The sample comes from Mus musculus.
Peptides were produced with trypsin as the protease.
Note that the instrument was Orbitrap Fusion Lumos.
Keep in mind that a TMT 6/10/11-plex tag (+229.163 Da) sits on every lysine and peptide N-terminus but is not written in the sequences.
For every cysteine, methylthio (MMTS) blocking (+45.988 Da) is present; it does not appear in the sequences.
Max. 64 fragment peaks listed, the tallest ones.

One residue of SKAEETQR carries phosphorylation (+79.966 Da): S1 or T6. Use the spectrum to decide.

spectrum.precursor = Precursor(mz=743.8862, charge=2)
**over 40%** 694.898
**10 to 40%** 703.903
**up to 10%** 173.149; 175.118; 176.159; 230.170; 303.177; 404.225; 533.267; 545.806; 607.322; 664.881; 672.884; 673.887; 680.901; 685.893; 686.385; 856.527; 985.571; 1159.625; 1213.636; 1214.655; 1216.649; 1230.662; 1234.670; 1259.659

For y3 at 404.225, y4 at 533.267 and y7^2 at 545.806, S1 gives a match and placement on T6 gives none. It sits on S1: S(ph)KAEETQR.

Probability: 0.99
Annotated peaks: 175.12: y1, 230.17: intact tag, 303.18: y2, 404.23: y3, 533.27: y4, 545.81: y7^2, 694.90: p-H3PO4^2, 856.53: b4-H3PO4, 985.57: b5-H3PO4